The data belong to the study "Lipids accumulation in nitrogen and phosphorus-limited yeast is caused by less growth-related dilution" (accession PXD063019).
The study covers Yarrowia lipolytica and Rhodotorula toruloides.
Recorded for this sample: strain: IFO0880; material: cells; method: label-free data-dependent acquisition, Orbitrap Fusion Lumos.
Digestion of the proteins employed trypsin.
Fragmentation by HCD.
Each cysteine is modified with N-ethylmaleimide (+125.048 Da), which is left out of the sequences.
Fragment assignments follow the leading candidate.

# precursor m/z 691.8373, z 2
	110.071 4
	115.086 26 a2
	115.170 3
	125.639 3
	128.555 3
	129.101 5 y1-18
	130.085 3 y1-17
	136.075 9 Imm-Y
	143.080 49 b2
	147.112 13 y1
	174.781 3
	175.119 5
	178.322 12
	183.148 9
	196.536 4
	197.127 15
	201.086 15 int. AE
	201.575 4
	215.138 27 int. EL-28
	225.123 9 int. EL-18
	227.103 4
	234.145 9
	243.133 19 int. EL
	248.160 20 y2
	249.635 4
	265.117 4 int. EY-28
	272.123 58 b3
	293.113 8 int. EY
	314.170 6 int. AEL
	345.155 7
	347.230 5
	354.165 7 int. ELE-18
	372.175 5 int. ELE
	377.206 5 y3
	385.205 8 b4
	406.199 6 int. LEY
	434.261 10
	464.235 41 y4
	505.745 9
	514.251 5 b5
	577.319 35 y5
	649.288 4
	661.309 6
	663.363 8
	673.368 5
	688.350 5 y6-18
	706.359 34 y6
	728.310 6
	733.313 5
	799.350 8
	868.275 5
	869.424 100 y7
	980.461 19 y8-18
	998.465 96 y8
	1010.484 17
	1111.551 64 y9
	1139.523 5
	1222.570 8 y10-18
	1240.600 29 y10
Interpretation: AAELEYELSETK
Est. probability: 99%
Other possibilities: none found
Modified residues: none | Chemical formula: C60H95N13O24 | Theoretical neutral mass: 1381.6613 Da | Mass error: -0.9 ppm | Backbone bonds with an ion: 10 of 11 | Measured neutral mass: 1381.660 Da | Residues the ladder does not order: none